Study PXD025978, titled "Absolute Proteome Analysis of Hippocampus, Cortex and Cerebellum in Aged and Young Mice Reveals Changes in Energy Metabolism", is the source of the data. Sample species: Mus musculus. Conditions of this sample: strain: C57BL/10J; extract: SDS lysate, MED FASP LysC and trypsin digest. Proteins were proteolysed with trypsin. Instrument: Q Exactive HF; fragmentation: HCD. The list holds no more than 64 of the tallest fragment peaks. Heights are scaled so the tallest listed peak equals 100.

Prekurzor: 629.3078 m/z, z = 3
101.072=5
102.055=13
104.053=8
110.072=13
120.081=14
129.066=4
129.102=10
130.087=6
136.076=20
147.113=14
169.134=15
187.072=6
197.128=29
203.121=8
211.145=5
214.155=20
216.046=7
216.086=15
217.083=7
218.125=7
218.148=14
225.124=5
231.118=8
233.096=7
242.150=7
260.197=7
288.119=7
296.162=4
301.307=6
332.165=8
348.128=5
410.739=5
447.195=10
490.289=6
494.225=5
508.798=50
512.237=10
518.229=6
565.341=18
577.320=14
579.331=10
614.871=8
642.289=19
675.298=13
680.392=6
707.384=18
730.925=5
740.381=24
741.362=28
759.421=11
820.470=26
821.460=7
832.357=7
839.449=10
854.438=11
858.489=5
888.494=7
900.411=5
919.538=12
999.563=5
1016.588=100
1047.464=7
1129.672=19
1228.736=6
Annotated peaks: 147.113 = y(1); 260.197 = y(2); 490.289 = y(4); 577.320 = y(5); 740.381 = y(6); 839.449 = y(7); 197.128 = b(2); 675.298 = b(6); 1047.464 = b(10); 129.102 = y(1)-H2O; 130.087 = y(1)-NH3; 900.411 = b(9)-H2O; 169.134 = a(2); 102.055 = imm(E); 104.053 = imm(M); 120.081 = imm(F); 136.076 = imm(Y)
Shortlist: {"VPFCPMVGSEVYSTEIK": "99%"}
PTMs: none; Precursor mass error: +0.7 ppm; Matched intensity: 27%; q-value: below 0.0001; Precursor neutral mass: 1884.902 Da; Order not fixed by the main ion series: V1-P2, F3-M6, V7-E10, T14-E15